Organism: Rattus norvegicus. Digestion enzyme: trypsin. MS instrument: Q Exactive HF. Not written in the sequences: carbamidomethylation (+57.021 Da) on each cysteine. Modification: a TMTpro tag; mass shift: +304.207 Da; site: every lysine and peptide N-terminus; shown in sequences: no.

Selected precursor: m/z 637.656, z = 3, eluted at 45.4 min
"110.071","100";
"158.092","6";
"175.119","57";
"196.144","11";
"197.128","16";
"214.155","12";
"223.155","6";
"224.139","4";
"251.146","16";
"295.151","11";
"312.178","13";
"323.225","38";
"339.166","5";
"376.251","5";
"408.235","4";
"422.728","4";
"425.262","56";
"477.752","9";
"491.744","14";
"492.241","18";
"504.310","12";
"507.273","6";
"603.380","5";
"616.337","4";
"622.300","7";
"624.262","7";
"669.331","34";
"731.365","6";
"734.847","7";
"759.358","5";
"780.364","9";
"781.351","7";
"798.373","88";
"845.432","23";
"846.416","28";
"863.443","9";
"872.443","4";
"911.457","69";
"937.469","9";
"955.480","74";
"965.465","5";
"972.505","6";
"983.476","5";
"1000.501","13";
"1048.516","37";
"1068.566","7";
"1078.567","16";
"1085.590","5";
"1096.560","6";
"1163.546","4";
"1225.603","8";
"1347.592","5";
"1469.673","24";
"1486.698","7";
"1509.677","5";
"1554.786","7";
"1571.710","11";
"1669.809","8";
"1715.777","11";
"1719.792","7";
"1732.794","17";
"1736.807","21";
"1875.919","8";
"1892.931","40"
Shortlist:
  QLDSDHLEEDIHR (0.99)
PTMs: only the fixed ones
Intensity explained: 60%
Source protein: Neurofilament medium polypeptide (Nefm, P12839)
Taxon: Rattus norvegicus
Neutral mass: 1909.946 Da
Specificity: one end was not made by the enzyme
Stretches of unproven order: Q1-S4, E9-D10
Ion assignments: 110.071 Imm-H, 158.092 y1-NH3, 175.119 y1, 295.151 y2-NH3, 312.178 y2, 408.235 y3-NH3, 425.262 y3, 491.744 b6-H2O^2, 492.241 b6-NH3^2, 669.331 y5, 734.847 b10-H2O^2, 780.364 y6-H2O, 781.351 y6-NH3, 798.373 y6, 845.432 b5-H2O, 846.416 b5-NH3, 863.443 b5, 911.457 y7, 972.505 a6, 983.476 b6-NH3, 1000.501 b6, 1048.516 y8, 1096.560 b7-NH3, 1163.546 y9, 1225.603 b8-NH3, 1347.592 y11-H2O, 1469.673 b10-NH3, 1486.698 b10